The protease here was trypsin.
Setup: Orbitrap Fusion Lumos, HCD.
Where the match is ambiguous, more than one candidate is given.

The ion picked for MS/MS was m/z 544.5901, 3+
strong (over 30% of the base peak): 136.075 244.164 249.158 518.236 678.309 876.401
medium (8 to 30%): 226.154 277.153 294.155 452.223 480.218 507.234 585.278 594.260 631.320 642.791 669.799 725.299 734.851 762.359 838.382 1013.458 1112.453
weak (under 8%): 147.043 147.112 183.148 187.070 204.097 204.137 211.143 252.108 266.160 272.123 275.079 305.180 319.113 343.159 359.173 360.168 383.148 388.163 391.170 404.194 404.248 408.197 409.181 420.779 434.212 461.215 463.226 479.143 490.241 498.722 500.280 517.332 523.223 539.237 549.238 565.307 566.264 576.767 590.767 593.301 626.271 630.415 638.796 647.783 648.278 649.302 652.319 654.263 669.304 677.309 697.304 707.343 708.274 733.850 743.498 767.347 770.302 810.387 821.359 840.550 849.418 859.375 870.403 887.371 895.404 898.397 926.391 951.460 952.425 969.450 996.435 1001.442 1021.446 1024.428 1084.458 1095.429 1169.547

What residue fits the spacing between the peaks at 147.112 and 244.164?
That is a gap of 97.052, so it matches proline (P) (residue mass 97.053).

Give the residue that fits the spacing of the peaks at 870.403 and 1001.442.
The distance between the peaks is 131.039, which fits the residue mass of methionine (M), 131.040.

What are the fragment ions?
y1+ +K (147.112) | y2+ +P (244.164) | y3+ +C[+57.0215] (404.194) | y4+ +G (461.215) | y5+ +G (518.236) | y6+ +L (631.320) | y7+ +M (762.359) | y8+ +N (876.401) | y9+ +H (1013.458) | y9++ (507.234) | y10+ +K[+27.9949] (1169.547) | y10++ (585.278) | y11++ +D (642.791) | y12++ +A (678.309) | y13++ +I (734.851) | b2+ +YI (277.153) | b7+ (870.403) | b8+ +M (1001.442) | y2-H2O+ (226.154) | y8-NH3+ (859.375) | y9-NH3+ (996.435) | y9-NH3++ (498.722) | y10-NH3++ (576.767) | y12-H2O++ (669.304) | y12-NH3++ (669.799) | a2+ (249.158) | internal AD (187.070) | internal HN (252.108) | internal K[+27.9949]H-CO (266.160) | internal DK[+27.9949] (272.123) | internal GGC[+57.0215] (275.079) | internal K[+27.9949]H (294.155) | internal ADK[+27.9949] (343.159) | internal NML (359.173) | internal HNM (383.148) | internal LGGC[+57.0215] (388.163) | internal K[+27.9949]HN (408.197) | internal DK[+27.9949]H (409.181) | internal ADK[+27.9949]H (480.218) | internal DK[+27.9949]HN (523.223) | internal K[+27.9949]HNM (539.237) | immonium Y (136.075)

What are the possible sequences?
1. YIADK[+27.9949]HNMLGGC[+57.0215]PK	probable, 90%

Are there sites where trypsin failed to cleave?
None present.

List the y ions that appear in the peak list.
y1, y2, y3, y4, y5, y6, y7, y8, y9, y10, y11, y12 and y13.